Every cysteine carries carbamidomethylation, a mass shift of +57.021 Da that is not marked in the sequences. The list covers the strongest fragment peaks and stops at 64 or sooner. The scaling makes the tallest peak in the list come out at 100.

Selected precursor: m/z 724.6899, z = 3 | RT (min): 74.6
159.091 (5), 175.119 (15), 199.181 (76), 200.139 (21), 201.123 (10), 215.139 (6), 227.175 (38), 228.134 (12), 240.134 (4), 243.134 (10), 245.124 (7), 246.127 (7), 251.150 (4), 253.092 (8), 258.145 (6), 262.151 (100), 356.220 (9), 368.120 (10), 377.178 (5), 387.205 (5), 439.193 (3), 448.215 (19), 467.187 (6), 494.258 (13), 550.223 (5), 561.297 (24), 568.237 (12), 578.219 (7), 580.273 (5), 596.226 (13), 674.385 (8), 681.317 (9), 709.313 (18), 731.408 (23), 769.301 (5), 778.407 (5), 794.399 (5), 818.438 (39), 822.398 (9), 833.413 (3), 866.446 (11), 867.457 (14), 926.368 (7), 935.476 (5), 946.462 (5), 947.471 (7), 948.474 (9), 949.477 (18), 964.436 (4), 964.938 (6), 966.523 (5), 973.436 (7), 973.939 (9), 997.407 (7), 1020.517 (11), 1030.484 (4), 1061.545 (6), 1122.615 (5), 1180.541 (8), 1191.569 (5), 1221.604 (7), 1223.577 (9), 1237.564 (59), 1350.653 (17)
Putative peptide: ILEVDDHIGCAMSGLIADSR - 0.90
Modifications: only the fixed ones; Protein: Proteasome subunit alpha type (DPMN_004024, A0A9D4RSL6); Protein positions: 67-86; Protein's organism: Dreissena polymorpha; Observed mass: 2171.048 Da
Peak identities: 175.119: y1, 262.151: y2, 377.178: y3, 448.215: y4, 561.297: y5, 674.385: y6, 731.408: y7, 818.438: y8, 949.477: y9, 1020.517: y10, 1180.541: y11, 1237.564: y12, 1350.653: y13, 973.436: y18^2, 227.175: b2, 356.220: b3, 822.398: b7, 935.476: b8, 1223.577: b11, 245.124: y2-17, 964.436: y18-18^2, 964.938: y18-17^2, 199.181: a2, 794.399: a7, 215.139: int. LE-28, 240.134: int. SGL-18, 243.134: int. LE, 251.150: int. HI, 253.092: int. DH, 258.145: int. SGL, 368.120: int. DDH, 467.187: int. VDDH, 973.939: y18^2+i

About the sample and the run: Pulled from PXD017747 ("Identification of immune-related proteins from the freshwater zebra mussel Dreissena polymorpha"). The sample originates from Dreissena polymorpha. Digest: trypsin. Data acquired on Q Exactive HF.